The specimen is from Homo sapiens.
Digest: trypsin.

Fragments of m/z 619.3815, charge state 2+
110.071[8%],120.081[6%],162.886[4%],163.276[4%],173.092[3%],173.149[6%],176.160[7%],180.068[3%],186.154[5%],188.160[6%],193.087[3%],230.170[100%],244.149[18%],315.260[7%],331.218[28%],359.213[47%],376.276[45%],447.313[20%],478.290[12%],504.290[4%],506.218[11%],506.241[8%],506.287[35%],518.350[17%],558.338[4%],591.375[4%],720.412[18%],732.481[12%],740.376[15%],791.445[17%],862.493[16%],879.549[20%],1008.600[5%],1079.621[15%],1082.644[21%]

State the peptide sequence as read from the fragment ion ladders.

The neutral mass is 1236.748 Da for the 2+ precursor at m/z 619.3815.

y ions in order from the C-terminus, measured from water plus a proton (19.018):
y1 376.276: +357.258 = K(+229.16)
y2 447.313: +71.037 = A
y3 518.350: +71.037 = A
y5 732.481: +214.131 = a gap consistent with L/I + T
y6 879.549: +147.068 = F
Taking the last y ion from MH+ leaves 358.21 = E with the terminal +229.16

The b series goes from the N-terminus, and its starting value is a proton (1.007):
b1 359.213: +358.206 = E with the terminal +229.16
b2 506.287: +147.074 = F
b4 720.412: +214.125 = a gap consistent with L/I + T
b5 791.445: +71.033 = A
b6 862.493: +71.048 = A
The whole peptide (MH+ - H2O) lies 357.25 above the last b ion, matching K(+229.16)

The steps fix [TMT6plex]-EF{214.125}AAK[TMT6plex], where a mass stands for residues that they leave open.

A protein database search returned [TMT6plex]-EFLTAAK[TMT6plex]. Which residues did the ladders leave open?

214.125 = LT (calculated 214.132)
The peptide's calculated mass is 1236.748 Da.

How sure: strong
Interpreted peaks: y1 376.276, y2 447.313, y3 518.350, y5 732.481, y6 879.549, b1 359.213, b2 506.287, b4 720.412, b5 791.445, b6 862.493, a1 331.218, a2 478.290, a3 591.375, TA internal 173.092, immonium F 120.081, whole tag 230.170